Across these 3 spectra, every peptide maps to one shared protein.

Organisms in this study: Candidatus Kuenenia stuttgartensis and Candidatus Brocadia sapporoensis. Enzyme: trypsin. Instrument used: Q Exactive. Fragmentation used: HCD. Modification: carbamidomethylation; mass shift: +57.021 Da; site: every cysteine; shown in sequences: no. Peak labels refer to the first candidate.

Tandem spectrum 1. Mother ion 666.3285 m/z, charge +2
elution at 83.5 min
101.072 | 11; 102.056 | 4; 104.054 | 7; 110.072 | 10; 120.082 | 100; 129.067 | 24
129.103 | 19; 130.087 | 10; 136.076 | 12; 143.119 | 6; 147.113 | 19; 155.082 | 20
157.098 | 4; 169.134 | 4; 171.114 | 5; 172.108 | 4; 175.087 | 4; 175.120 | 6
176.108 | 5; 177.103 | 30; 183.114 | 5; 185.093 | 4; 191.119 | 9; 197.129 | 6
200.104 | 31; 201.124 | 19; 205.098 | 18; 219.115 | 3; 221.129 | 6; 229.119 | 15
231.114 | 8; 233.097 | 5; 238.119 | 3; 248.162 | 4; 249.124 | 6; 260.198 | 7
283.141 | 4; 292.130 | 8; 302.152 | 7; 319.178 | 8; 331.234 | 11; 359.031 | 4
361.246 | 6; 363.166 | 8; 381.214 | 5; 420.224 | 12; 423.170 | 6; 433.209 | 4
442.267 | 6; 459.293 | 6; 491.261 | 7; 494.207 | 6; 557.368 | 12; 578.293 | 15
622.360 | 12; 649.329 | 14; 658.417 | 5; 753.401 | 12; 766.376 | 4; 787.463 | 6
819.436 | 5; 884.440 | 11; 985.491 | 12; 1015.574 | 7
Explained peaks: 147.113 = y1; 260.198 = y2; 331.234 = y3; 459.293 = y4; 622.360 = y5; 753.401 = y6; 884.440 = y7; 985.491 = y8; 129.067 = b2; 200.104 = b3; 129.103 = y1-18; 130.087 = y1-17; 442.267 = y4-17; 101.072 = a2; 172.108 = a3; 191.119 = internal-AF-28; 219.115 = internal-AF; 221.129 = internal-FT-28; 231.114 = internal-FT-18; 233.097 = internal-TM; 249.124 = internal-FT; 292.130 = internal-YQ; 363.166 = internal-YQA; 423.170 = internal-MYQ; 494.207 = internal-MYQA; 104.054 = imm(M); 120.082 = imm(F); 136.076 = imm(Y)
Likeliest peptide: AGAFTMMYQALK (prob. 99%)

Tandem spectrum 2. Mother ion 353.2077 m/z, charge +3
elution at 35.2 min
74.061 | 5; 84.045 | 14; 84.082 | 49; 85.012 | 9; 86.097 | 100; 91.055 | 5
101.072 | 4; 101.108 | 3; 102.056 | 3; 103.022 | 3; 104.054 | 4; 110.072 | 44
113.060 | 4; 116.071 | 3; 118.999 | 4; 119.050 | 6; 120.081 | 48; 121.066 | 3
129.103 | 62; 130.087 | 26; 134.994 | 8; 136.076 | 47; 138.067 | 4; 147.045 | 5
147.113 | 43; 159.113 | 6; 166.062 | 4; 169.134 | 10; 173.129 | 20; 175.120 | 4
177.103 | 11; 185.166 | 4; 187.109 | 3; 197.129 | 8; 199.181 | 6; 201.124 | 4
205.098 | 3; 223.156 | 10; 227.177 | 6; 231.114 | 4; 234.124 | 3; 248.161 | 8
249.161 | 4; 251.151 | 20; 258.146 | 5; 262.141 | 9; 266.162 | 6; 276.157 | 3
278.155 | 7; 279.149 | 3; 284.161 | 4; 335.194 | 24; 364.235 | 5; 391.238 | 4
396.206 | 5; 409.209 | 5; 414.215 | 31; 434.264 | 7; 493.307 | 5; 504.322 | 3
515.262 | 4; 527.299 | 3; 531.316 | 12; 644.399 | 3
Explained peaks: 147.113 = y1; 74.061 = y1^2; 248.161 = y2; 335.194 = y3; 434.264 = y4; 531.316 = y5; 266.162 = y5^2; 644.399 = y6; 414.215 = b3; 527.299 = b4; 129.103 = y1-18; 130.087 = y1-17; 116.071 = y2-17^2; 396.206 = b3-18; 249.161 = a2; 159.113 = internal-VS-28; 169.134 = internal-PV-28; 187.109 = internal-VS; 197.129 = internal-PV; 223.156 = internal-LH-28; 251.151 = internal-LH; 284.161 = internal-PVS; 364.235 = internal-LHI; 84.082 = imm(K-17); 86.097 = imm(L/I); 101.108 = imm(K); 110.072 = imm(H); 136.076 = imm(Y)
Likeliest peptide: YLHIPVSTK (prob. 99%)

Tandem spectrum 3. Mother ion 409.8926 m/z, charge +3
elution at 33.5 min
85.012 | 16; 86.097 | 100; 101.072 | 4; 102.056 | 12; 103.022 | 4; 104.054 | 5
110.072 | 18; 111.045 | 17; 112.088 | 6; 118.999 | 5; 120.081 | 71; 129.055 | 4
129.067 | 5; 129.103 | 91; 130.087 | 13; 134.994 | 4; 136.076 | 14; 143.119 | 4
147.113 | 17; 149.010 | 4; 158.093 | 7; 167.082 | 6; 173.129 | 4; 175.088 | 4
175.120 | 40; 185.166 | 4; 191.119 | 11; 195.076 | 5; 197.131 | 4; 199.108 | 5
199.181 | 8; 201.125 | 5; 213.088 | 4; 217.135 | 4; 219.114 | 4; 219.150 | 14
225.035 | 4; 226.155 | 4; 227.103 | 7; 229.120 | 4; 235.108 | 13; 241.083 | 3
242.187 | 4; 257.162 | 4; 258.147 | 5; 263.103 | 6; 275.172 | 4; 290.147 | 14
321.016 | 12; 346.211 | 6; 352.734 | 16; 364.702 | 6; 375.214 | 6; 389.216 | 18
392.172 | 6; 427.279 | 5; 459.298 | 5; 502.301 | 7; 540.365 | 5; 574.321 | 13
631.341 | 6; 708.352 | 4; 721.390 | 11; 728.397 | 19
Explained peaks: 175.120 = y1; 290.147 = y2; 389.216 = y3; 502.301 = y4; 631.341 = y5; 728.397 = y6; 364.702 = y6^2; 158.093 = y1-17; 241.083 = b2-18; 708.352 = b6-18; 102.056 = a1; 86.097 = imm(L/I); 112.088 = imm(R-17)
Likeliest peptide: EEIKPELVDR (prob. 99%)

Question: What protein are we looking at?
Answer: DSP-PTPase phosphatase fused to NAD+ Kinase domain-containing protein (KsCSTR_01350, Q1PV06, Kuenenia stuttgartiensis).

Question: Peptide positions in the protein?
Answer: YLHIPVSTK (62-70), EEIKPELVDR (71-80), AGAFTMMYQALK (102-113).

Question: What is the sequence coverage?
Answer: The covered part amounts to 31 of 151 residues (21%).